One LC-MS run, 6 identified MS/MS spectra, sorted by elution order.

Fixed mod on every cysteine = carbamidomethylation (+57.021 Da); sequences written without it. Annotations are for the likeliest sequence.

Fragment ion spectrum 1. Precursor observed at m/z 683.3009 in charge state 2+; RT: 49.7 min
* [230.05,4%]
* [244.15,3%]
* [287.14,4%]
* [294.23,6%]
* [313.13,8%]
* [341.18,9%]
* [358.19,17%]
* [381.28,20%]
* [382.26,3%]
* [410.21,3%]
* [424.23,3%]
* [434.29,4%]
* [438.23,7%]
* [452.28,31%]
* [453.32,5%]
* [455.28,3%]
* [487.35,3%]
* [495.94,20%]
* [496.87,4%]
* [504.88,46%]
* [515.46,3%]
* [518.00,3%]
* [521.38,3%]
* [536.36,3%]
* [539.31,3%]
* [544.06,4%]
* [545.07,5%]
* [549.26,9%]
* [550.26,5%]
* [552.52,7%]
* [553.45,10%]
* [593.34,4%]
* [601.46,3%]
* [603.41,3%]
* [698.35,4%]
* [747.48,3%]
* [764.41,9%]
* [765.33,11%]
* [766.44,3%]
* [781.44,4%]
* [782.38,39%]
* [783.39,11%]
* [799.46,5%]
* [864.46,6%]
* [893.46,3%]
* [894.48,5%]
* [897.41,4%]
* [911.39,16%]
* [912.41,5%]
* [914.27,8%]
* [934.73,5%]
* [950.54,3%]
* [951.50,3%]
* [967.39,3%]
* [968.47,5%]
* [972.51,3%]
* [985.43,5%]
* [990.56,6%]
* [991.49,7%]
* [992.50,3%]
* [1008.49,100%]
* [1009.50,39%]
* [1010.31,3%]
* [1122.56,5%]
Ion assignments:
  1008.49 y9
  504.88 y9^2+
  782.38 y7
  1009.50 y9 isotope
  452.28 y4
  381.28 y3
  495.94 y9-18^2+
  358.19 b4
  911.39 y8
  765.33 y7-17
  783.39 y7 isotope
  549.26 y5-18
  764.41 y7-18
  341.18 b4-17
  991.49 y9-17
  438.23 b5-17
  294.23 y2
  990.56 y9-18
  912.41 y8 isotope
  453.32 y4 isotope
  1122.56 y10
  894.48 y8-17
  799.46 b8
  968.47 b10-17
  985.43 b10
  434.29 y4-18
  897.41 b9-17
  698.35 b7
  781.44 b8-18
  992.50 y9-17 isotope
  893.46 y8-18
  244.15 b3
  766.44 y7-17 isotope
  382.26 y3 isotope
  967.39 b10-18
  455.28 b5
Rank 1: AGDNPENTN(deam)ASFK
How sure: confident
Modified residues: deamidation on N9 | Elemental formula: C56H84N16O24 | Calculated monoisotopic mass: 1364.5844 Da | Precursor mass error: +2.1 ppm | Intensity explained: 80%

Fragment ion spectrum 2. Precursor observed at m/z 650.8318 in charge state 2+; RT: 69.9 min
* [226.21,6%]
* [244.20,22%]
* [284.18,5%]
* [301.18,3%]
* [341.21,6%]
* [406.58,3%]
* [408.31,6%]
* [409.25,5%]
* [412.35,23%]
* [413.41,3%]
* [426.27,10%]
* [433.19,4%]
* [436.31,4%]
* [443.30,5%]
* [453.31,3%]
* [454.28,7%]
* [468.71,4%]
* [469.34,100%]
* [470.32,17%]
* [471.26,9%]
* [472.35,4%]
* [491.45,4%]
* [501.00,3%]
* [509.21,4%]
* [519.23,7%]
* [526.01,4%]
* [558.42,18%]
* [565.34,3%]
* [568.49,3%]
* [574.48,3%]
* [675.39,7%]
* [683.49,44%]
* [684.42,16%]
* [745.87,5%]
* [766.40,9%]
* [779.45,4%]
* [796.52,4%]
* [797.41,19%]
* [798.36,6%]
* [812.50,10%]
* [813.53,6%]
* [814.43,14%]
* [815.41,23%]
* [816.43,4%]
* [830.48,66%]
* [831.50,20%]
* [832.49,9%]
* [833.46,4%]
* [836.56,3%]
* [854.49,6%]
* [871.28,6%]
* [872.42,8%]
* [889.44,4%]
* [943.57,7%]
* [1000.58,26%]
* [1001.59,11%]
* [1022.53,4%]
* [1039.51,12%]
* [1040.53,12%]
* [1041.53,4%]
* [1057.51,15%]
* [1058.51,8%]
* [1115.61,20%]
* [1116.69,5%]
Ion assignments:
  469.34 y5
  830.48 y8
  683.49 y7
  1000.58 y10
  815.41 b8-17
  412.35 y4
  244.20 y2
  1115.61 y11
  831.50 y8 isotope
  558.42 y11^2+
  470.32 y5 isotope
  684.42 y7 isotope
  1057.51 b11
  814.43 b8-18
  1039.51 b11-18
  1001.59 y10 isotope
  812.50 y8-18
  471.26 b5
  872.42 b9-17
  1058.51 b11 isotope
  943.57 y9
  454.28 b5-17
  341.21 b4-17
  226.21 y2-18
  1116.69 y11 isotope
  284.18 b3-17
  443.30 a5
  816.43 b8-17 isotope
  889.44 b9
  453.31 b5-18
  413.41 y4 isotope
  301.18 b3
  501.00 y10^2+
  565.34 y6-17
Rank 1: ANN(deam)GLM(ox)TLGPAPK
How sure: confident
Modified residues: deamidation on N3 and oxidation on M6 | Elemental formula: C55H93N15O19S | Calculated monoisotopic mass: 1299.6493 Da | Precursor mass error: -0.2 ppm | Intensity explained: 76%

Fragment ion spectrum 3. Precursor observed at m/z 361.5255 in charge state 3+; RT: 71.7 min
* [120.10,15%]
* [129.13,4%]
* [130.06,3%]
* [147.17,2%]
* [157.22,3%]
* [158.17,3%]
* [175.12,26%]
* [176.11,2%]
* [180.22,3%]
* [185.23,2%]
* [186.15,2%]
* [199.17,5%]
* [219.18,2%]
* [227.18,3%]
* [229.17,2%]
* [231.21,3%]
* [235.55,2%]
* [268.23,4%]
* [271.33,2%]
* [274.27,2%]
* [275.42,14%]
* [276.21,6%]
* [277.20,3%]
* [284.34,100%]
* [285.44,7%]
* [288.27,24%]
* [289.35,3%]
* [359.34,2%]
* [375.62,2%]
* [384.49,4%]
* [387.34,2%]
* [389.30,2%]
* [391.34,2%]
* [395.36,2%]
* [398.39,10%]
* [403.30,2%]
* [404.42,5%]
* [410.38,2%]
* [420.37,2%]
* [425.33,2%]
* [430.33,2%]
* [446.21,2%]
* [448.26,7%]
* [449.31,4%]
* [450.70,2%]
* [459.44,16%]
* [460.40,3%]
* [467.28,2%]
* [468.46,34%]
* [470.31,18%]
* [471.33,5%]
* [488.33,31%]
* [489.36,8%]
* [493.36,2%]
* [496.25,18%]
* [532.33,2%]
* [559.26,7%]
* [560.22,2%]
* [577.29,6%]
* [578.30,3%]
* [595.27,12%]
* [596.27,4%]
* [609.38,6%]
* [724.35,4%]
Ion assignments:
  468.46 y8^2+
  488.33 y4
  175.12 y1
  288.27 y2
  470.31 y4-18
  459.44 y8-18^2+
  120.10 immonium F
  595.27 b5
  398.39 b7^2+
  489.36 y4 isotope
  448.26 b4
  577.29 b5-18
  404.42 y7^2+
  596.27 b5 isotope
  724.35 b6
  158.17 y1-17
Rank 1: FKN(deam)GFEALR
How sure: confident
Modified residues: deamidation on N3 | Elemental formula: C50H75N13O14 | Calculated monoisotopic mass: 1081.5556 Da | Precursor mass error: -0.9 ppm | Intensity explained: 46%

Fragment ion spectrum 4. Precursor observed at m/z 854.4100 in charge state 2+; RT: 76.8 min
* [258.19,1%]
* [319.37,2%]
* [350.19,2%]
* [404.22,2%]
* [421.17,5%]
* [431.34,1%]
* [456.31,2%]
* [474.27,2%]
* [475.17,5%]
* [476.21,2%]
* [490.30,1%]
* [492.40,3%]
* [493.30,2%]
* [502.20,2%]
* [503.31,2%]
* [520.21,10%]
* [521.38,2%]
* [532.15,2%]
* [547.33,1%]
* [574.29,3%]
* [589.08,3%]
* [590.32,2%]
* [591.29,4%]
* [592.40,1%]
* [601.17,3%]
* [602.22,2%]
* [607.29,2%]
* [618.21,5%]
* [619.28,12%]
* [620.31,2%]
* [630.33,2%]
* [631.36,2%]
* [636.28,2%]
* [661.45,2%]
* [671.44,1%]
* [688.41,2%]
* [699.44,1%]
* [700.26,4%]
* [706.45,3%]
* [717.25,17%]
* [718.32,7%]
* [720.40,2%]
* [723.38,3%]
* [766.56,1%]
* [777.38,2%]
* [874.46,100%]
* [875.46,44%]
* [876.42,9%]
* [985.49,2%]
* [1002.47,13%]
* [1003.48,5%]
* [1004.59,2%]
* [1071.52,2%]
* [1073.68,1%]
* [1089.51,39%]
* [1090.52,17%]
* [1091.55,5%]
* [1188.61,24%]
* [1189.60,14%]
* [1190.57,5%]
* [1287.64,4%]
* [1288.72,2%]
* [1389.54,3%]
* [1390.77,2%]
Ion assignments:
  874.46 y9
  875.46 y9 isotope
  1089.51 y11
  1188.61 y12
  1090.52 y11 isotope
  1189.60 y12 isotope
  1002.47 y10
  619.28 b6
  520.21 b5
  1003.48 y10 isotope
  421.17 b4
  1287.64 y13
  591.29 a6
  706.45 b7
  601.17 b6-18
  1389.54 b14
  720.40 y7
  502.20 b5-18
  688.41 b7-18
  1288.72 y13 isotope
  620.31 b6 isotope
  503.31 y5
  521.38 b5 isotope
  602.22 b6-18 isotope
Rank 1: YGEAVVSQPGGCAIGSR
How sure: confident
Modified residues: only the fixed ones | Elemental formula: C71H114N22O25S | Calculated monoisotopic mass: 1706.8046 Da | Precursor mass error: +0.5 ppm | Intensity explained: 73%

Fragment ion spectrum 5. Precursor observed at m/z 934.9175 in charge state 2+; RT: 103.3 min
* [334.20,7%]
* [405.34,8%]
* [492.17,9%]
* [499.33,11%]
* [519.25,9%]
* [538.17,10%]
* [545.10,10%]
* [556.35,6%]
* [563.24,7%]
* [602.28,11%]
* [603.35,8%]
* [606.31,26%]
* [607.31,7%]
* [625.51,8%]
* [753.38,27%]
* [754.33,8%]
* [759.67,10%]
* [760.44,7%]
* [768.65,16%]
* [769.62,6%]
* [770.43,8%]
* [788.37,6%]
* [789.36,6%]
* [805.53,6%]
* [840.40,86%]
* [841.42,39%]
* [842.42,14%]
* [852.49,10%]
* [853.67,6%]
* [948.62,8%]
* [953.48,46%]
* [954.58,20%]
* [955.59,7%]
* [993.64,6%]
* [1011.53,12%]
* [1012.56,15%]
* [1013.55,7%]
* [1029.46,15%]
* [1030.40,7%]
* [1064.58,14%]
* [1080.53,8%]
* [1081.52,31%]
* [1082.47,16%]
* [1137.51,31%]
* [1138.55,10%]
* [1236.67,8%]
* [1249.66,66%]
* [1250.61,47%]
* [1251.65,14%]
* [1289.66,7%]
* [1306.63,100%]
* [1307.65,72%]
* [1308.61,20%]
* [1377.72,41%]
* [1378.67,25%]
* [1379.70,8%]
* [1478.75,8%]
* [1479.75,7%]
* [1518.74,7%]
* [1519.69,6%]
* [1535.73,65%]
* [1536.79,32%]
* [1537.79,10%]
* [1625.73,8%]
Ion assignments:
  1306.63 y12
  840.40 y7
  1307.65 y12 isotope
  1249.66 y11
  1535.73 y15
  1250.61 y11 isotope
  953.48 y8
  1377.72 y13
  841.42 y7 isotope
  1536.79 y15 isotope
  1081.52 y9
  753.38 y6
  606.31 y5
  1378.67 y13 isotope
  954.58 y8 isotope
  768.65 y15^2+
  1082.47 y9 isotope
  1029.46 b10
  1012.56 b10-17
  1064.58 y9-17
  1011.53 b10-18
  602.28 b6-18
  519.25 y4
  492.17 b4
  754.33 y6 isotope
  1478.75 y14
  770.43 b8-18
  625.51 y11^2+
  1625.73 b15
  334.20 b2
  1479.75 y14 isotope
  1289.66 y12-17
  1013.55 b10-17 isotope
  607.31 y5 isotope
  1030.40 b10 isotope
  1518.74 y15-17
  563.24 b5
  1519.69 y15-17 isotope
  788.37 b8
Rank 1: WM(ox)GTAGPAQISFSN(deam)CPK
How sure: fairly confident
Also possible: W(ox)MGTAGPAQISFSN(deam)CPK [doubtful]
Same sequence; the site is what is uncertain.
Modified residues: oxidation on M2 and deamidation on N14 | Elemental formula: C81H121N21O26S2 | Calculated monoisotopic mass: 1867.8233 Da | Precursor mass error: -1.5 ppm | Intensity explained: 79%

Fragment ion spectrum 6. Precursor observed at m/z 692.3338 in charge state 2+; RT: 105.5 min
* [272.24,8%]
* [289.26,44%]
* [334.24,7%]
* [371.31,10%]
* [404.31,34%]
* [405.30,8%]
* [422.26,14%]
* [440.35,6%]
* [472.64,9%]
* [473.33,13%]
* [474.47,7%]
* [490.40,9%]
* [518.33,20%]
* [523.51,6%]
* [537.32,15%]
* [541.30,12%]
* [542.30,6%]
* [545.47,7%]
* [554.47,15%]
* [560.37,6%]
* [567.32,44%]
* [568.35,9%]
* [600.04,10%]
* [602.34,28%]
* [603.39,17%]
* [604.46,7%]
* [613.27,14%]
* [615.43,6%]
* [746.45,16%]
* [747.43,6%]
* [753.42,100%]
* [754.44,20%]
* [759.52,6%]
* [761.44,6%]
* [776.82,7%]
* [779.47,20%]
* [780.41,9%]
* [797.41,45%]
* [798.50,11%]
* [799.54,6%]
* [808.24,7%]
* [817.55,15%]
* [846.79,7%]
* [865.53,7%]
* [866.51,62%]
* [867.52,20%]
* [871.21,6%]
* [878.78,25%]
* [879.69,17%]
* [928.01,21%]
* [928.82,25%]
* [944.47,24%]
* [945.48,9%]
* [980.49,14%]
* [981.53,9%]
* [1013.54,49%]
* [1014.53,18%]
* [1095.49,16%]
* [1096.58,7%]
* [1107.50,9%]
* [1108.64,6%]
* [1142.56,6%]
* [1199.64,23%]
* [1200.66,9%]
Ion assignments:
  753.42 y6
  866.51 y7
  1013.54 y8
  567.32 y4
  289.26 y2
  404.31 y3
  1199.64 y10
  867.52 y7 isotope
  518.33 b5
  754.44 y6 isotope
  1014.53 y8 isotope
  1095.49 b10
  746.45 b7
  817.55 b8
  980.49 b9
  371.31 b4
  490.40 a5
  981.53 b9 isotope
  1200.66 y10 isotope
  568.35 y4 isotope
  272.24 y2-17
  405.30 y3 isotope
  1096.58 b10 isotope
  1142.56 y9
  747.43 b7 isotope
Rank 1: LAGEFLDAYN(deam)NR
How sure: confident
Modified residues: deamidation on N10 | Elemental formula: C61H90N16O21 | Calculated monoisotopic mass: 1382.6466 Da | Precursor mass error: +4.6 ppm | Intensity explained: 55%

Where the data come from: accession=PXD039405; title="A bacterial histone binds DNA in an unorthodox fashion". Recorded for this sample: organism: Bdellovibrio bacteriovorus; material: cells; extract: sucrose gradient top fraction (soluble cytosolic proteins); method: LTQ Orbitrap Velos, CID, 120 min stepped gradient. The protein sample was treated with trypsin for digestion. The method of fragmentation was CID. The fragment scans are low resolution (about ±0.5 m/z).